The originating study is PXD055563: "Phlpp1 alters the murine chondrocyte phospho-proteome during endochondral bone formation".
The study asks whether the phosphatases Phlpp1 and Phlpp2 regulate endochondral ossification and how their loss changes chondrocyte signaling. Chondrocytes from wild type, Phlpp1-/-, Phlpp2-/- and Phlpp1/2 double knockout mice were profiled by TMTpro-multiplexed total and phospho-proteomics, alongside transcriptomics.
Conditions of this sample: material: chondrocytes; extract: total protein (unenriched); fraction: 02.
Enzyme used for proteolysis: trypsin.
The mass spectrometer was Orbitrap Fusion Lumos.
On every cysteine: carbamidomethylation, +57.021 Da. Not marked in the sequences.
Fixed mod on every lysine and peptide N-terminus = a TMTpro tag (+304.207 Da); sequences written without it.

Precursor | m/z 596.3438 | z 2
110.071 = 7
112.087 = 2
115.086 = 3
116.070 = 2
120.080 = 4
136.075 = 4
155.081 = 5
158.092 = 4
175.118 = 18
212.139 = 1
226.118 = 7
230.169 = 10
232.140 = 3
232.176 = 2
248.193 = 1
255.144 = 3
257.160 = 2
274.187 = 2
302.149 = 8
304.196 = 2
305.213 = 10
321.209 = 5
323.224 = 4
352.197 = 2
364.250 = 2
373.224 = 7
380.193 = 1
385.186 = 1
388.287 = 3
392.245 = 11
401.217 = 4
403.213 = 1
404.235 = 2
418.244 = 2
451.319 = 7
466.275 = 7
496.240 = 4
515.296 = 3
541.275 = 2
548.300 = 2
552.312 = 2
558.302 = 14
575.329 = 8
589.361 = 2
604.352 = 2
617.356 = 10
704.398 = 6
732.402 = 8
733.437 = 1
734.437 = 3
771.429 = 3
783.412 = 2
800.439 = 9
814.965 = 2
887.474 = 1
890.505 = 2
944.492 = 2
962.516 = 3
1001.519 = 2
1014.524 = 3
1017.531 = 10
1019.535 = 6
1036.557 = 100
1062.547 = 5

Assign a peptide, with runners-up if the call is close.
SPQPGFVR
Confidence: high, 99%

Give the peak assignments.
112.087 immonium R-NH3
120.080 immonium F
158.092 y1-NH3
175.118 y1
257.160 y2-NH3
274.187 y2
302.149 internal PGF
305.213 cleaved tag
352.197 y6^2+
364.250 a1
380.193 internal PQPG
392.245 b1
401.217 internal PGFV
558.302 y5-NH3
575.329 y5
589.361 a3
617.356 b3
771.429 b5
783.412 y7-NH3
800.439 y7

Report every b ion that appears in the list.
b1, b3 and b5.

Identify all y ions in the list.
y1, y2, y5, y6 and y7.

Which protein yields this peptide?
Proliferation marker protein Ki-67 (Mki67, E9PVX6), residues 1704 to 1711.